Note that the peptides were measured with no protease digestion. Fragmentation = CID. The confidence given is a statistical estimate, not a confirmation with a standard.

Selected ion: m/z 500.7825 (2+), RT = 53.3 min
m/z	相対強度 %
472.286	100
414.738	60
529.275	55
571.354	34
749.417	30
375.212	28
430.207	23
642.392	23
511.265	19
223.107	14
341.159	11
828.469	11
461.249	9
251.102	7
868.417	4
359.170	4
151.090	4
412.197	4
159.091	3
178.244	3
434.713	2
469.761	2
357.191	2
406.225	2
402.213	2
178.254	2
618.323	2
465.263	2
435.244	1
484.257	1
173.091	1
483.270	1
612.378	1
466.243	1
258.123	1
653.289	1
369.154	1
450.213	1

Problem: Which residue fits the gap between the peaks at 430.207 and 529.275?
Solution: Taking the difference yields 99.068, in agreement with valine (V), residue mass 99.068.

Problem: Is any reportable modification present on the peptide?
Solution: No, none to report.

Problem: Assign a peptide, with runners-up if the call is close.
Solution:
1) ATWAVPTVR (99%)

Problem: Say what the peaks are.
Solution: immonium W at 159.091 | b2 at 173.091 | int. WA at 258.123 | b3-H2O at 341.159 | int. WAV at 357.191 | b3 at 359.170 | a4 at 402.213 | y7-NH3++ at 406.225 | b4-H2O at 412.197 | y7++ at 414.738 | b4 at 430.207 | y8++ at 465.263 | y4 at 472.286 | b5-H2O at 511.265 | b5 at 529.275 | y5 at 571.354 | y6 at 642.392 | y7 at 828.469

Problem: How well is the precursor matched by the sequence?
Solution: Against the calculated m/z of 500.7824, the error is +0.3 ppm.

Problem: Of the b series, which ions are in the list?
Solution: b2, b3, b4 and b5.